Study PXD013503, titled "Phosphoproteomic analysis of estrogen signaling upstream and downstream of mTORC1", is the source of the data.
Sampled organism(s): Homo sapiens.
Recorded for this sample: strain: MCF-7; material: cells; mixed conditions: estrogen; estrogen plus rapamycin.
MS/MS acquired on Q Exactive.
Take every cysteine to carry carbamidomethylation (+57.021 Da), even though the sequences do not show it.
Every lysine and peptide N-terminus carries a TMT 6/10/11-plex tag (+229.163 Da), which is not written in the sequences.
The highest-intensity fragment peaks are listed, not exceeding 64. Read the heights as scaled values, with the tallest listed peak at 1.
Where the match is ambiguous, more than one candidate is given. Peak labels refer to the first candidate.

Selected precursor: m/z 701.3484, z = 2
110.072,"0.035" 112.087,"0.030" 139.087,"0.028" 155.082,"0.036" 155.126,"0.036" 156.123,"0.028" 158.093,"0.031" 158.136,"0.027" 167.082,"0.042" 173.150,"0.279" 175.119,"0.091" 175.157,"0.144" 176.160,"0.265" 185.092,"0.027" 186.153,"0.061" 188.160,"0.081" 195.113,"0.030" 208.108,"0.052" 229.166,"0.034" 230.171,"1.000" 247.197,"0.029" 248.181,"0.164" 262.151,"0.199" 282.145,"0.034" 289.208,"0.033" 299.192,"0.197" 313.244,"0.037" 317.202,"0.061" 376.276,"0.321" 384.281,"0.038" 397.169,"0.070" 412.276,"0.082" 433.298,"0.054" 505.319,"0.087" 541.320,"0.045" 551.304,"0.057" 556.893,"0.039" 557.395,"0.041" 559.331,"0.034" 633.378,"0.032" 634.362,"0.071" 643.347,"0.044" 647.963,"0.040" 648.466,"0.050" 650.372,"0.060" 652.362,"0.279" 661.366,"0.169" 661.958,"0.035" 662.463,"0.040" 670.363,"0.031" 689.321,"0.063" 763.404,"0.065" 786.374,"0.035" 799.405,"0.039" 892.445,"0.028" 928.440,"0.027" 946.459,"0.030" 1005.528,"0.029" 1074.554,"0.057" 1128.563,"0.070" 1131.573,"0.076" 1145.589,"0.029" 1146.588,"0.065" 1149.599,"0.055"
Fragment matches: y1+ +K at 376.276, y2+ +E at 505.319, y3+ +E at 634.362, y4+ +E at 763.404, y5+ +E at 892.445, y6+ +I at 1005.528, b1+ +S[+79.9663] at 397.169, b2-H3PO4+ at 412.276, b3-H3PO4+ at 541.320, b4-H3PO4+ at 670.363, b5-H3PO4+ at 799.405, b6-H3PO4+ at 928.440, precursor-H3PO4++ at 652.362, tag ion at 230.171
Peptide call: S[+79.9663]IEEEEK
Probability correct: 60%
Could also be: S[+79.9663]LEEEEK - 35%
Observed mass: 1400.682 Da